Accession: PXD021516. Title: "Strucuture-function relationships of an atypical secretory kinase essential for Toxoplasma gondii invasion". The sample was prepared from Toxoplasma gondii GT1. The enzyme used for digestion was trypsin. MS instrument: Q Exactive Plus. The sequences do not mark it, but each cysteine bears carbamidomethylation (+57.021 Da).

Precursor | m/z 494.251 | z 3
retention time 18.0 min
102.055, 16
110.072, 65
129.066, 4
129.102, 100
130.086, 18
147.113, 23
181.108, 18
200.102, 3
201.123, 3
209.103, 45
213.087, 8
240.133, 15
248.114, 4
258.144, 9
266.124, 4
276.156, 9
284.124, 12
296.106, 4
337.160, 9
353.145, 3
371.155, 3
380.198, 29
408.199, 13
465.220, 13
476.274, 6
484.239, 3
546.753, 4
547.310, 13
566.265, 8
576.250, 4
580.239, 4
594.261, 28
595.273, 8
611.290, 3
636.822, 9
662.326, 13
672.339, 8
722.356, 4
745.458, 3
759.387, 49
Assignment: HAGAAGEKPDASLEK, 0.99
Molecular formula: C62H101N19O23; Theoretical neutral mass: 1479.7318 Da; Explained intensity: 93%; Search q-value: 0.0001; Protein: Calcium-dependent protein kinase 1 (TGGT1_305860, A0A125YQG3); Position in protein: 13-27; Organism: Toxoplasma gondii; Residues whose order the peaks leave open: none
Assigned peaks:
129.10,y(1)-H2O
110.07,imm. H
759.39,y(7)
209.10,b(2)
380.20,y(7)^2
594.26,b(7)
147.11,y(1)
130.09,y(1)-NH3
181.11,a(2)
102.06,imm. E
408.20,b(5)
547.31,y(5)
465.22,b(6)
662.33,y(6)
284.12,int PDA
337.16,b(4)
636.82,y(13)^2
258.14,y(2)-H2O
276.16,y(2)
672.34,y(14)^2
213.09,int PD
566.27,a(7)
476.27,y(4)
129.07,int AG
266.12,b(3)
722.36,b(8)
576.25,b(7)-H2O
546.75,b(12)^2
248.11,b(3)-H2O
484.24,int PDASL
200.10,int AGA
371.16,int PDAS
201.12,int SL